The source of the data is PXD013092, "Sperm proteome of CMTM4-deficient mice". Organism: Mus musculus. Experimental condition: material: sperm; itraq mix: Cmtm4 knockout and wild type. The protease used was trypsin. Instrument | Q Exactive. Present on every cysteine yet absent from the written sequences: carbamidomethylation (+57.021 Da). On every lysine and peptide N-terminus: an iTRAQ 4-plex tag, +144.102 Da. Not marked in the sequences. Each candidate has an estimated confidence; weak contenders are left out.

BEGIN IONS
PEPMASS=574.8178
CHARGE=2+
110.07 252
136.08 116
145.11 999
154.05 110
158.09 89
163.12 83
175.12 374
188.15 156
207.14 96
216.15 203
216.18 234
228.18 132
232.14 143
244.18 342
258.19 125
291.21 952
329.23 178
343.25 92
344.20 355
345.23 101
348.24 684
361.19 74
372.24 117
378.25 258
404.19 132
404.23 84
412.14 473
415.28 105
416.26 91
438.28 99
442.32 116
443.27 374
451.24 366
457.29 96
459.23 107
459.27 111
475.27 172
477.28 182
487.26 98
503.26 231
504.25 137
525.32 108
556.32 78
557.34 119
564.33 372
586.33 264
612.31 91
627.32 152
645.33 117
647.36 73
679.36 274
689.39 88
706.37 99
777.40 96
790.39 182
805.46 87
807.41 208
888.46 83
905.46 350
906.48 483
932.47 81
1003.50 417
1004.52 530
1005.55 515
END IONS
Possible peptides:
#1 VGAAFGAAGQR (confidence 99%)
Formula: C47[13C]3H81N16[15N]O14 | Precursor mass error: -0.8 ppm | Matched intensity: 23% | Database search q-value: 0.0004 | Protein's organism: Mus musculus | Measured neutral mass: 1147.621 Da | Order not shown by the fragments: G2-A3, F5-G6, A7-Q10
Fragment matches:
145.11,intact tag
158.09,y1-NH3
175.12,y1
216.18,a1
244.18,b1
372.24,b3
415.28,a4
443.27,b4
647.36,b6
706.37,y7
777.40,y8
905.46,y10